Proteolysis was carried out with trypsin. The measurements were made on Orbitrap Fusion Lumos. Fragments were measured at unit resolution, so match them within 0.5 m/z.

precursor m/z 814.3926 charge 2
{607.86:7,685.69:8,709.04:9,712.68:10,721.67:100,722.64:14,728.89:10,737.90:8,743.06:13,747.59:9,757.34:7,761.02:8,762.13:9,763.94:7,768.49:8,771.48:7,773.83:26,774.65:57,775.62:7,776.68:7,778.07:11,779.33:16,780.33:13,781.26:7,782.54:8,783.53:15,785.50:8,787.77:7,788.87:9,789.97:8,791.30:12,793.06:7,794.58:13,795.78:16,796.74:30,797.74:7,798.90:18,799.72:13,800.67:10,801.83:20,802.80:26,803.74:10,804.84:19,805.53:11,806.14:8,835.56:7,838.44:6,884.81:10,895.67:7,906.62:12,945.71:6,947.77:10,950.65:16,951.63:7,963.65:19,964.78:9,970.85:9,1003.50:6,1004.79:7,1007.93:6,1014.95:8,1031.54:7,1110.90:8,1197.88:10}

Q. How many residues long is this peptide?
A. 15 amino acid residues.

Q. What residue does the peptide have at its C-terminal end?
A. It is lysine (K).

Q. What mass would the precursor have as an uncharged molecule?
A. From (m/z − 1.00728) × 2 we get 1626.771 Da.

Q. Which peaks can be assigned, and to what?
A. 721.67 = y13^2+ | 963.65 = y9 | 906.62 = b8 | 805.53 = precursor-H2O^2+ | 1197.88 = y11 | 964.78 = y9 13C | 1110.90 = y10 | 835.56 = y8 | 1003.50 = b9-NH3 | 945.71 = y9-H2O

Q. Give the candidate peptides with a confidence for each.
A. GEPFSFQLNSAGVM[Oxidation]K
Certainty: 99%

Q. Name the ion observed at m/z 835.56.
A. m/z 835.56 represents y8, namely the last 8 residues (LNSAGVMK), charge 1+.

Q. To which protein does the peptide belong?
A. peptidylprolyl isomerase (SELMODRAFT_48620, D8SQ80), residues 50 to 64 (other genes whose proteins hold it: 1).